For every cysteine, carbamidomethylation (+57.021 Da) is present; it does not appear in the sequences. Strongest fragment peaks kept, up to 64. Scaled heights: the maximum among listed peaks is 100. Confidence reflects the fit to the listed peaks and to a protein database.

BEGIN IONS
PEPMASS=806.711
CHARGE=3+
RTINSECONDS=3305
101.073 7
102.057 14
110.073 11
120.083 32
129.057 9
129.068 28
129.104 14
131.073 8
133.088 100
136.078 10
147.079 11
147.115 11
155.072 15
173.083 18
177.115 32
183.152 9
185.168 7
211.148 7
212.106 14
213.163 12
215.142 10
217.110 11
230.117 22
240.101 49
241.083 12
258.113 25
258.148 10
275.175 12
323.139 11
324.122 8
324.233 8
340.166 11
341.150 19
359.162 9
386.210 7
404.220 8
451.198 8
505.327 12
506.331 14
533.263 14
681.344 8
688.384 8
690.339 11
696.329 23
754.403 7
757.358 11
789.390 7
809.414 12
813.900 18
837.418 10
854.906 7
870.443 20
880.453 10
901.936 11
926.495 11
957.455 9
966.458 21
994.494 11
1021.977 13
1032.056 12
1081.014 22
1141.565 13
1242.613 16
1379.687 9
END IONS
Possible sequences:
* EQTQEEFFHTFNALYEEQK (almost certain, 99%)
Modified residues: none; Elemental formula: C109H152N26O37; Calculated mass: 2417.0812 Da; Intensity explained: 51%; Bond coverage: 16 of 18; Protein's organism: Brochothrix thermosphacta
Fragment ions: Imm-Q at 101.07; a1 at 102.06; Imm-H at 110.07; Imm-F at 120.08; y1-H2O at 129.10; Imm-Y at 136.08; y1 at 147.12; a2 at 230.12; b2-H2O at 240.10; b2-NH3 at 241.08; b2 at 258.11; y2-NH3 at 258.15; y2 at 275.18; b3-H2O at 341.15; b3 at 359.16; y3-H2O at 386.21; y3 at 404.22; y4 at 533.26; y11-H2O²⁺ at 681.34; y11²⁺ at 690.34; y5 at 696.33; y6 at 809.41; y13²⁺ at 837.42; y7 at 880.45; y14²⁺ at 901.94; y15-H2O²⁺ at 957.46; y15²⁺ at 966.46; y8 at 994.49; y16-NH3²⁺ at 1021.98; y17²⁺ at 1081.01; y9 at 1141.57; y10 at 1242.61; y11 at 1379.69

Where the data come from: Conditions of this sample: material: bacterial cells; medium: meat simulation medium; time: exponential growth phase. The sample was digested using trypsin. Fragmentation was carried out by HCD, with Q Exactive HF-X as the instrument.